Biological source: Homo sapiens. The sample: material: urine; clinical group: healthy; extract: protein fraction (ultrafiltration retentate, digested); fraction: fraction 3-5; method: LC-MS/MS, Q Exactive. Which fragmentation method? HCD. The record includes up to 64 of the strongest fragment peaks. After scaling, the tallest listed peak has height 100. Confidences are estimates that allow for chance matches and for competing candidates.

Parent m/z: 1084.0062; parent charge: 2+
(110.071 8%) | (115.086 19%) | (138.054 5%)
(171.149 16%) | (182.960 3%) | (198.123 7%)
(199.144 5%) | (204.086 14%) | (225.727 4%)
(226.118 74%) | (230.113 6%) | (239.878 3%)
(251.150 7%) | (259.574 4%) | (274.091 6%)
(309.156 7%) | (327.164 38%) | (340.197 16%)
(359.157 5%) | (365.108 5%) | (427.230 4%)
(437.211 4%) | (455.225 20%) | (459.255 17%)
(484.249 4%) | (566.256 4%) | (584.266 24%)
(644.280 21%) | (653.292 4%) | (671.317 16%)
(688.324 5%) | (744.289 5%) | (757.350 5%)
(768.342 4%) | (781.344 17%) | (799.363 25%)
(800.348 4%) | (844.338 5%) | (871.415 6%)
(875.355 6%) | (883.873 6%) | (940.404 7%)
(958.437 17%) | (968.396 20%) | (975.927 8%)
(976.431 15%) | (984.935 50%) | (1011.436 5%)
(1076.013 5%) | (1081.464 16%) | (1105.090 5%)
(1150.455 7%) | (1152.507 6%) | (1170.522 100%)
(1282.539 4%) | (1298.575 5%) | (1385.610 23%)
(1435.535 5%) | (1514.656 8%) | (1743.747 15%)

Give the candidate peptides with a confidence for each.
VVPQTQESQPDSNLC(cam)GSHLA
Estimated confidence: 99%

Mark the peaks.
110.071: imm H, 171.149: a2, 198.123: internal PQ-28, 199.144: b2, 226.118: internal PQ, 230.113: internal QT, 251.150: internal HL, 309.156: internal PQT-18, 327.164: internal PQT, 340.197: y3, 359.157: internal TQE, 427.230: y4, 455.225: internal PQTQ, 484.249: y5, 584.266: internal PQTQE, 644.280: y6, 871.415: y8, 958.437: y9, 975.927: y18-18^2, 976.431: y18-17^2, 984.935: y18^2, 1152.507: y11-18, 1170.522: y11, 1298.575: y12, 1385.610: y13, 1514.656: y14, 1743.747: y16

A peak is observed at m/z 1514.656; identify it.
m/z 1514.656 corresponds to y14, i.e. the last 14 residues (ESQPDSNLCGSHLA), charge 1+.